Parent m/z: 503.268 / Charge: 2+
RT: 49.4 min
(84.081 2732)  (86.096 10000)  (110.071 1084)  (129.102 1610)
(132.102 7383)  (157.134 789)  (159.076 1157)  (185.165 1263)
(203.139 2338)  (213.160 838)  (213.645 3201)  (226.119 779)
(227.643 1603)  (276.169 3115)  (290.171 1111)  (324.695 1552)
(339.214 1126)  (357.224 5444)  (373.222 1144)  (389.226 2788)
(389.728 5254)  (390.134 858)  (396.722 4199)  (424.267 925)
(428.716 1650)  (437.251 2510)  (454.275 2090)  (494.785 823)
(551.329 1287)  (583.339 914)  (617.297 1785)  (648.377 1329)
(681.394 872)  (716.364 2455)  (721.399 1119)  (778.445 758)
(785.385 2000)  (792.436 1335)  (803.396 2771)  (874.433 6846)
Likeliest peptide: KVMEEVSAI
ID confidence: secure
Alternatives: nothing close
Mods: none | Molecular formula: C43H76N10O15S | Calculated mass: 1004.5212 Da | Explained intensity: 46% | Bonds covered: 4 of 8 | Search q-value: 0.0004 | Taxon: Homo sapiens | Order taken from the database: K1-E5
Ions assigned:
immonium L/I: 86.096
y1: 132.102
b8: 874.433
b7: 803.396
immonium K-NH3: 84.081
b6: 716.364
y2: 203.139
b7-H2O: 785.385
b5: 617.297
b8-H2O^2: 428.716
SA internal: 159.076
y3: 290.171
MEE internal: 390.134

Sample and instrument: Origin (species): Homo sapiens. Sample details: run type: fraction series; strain: SK-N-MC expressing HLA-A*02:01; material: cells; health: Ewing sarcoma; treatment: interferon gamma; dose: 100 IU/mL; time: 24 h; extract: HLA class I peptides (bb7.2 immunoprecipitation); fraction: 6. Protease digestion: not performed. The fragmentation method was HCD, and the measurements were made on Orbitrap Fusion.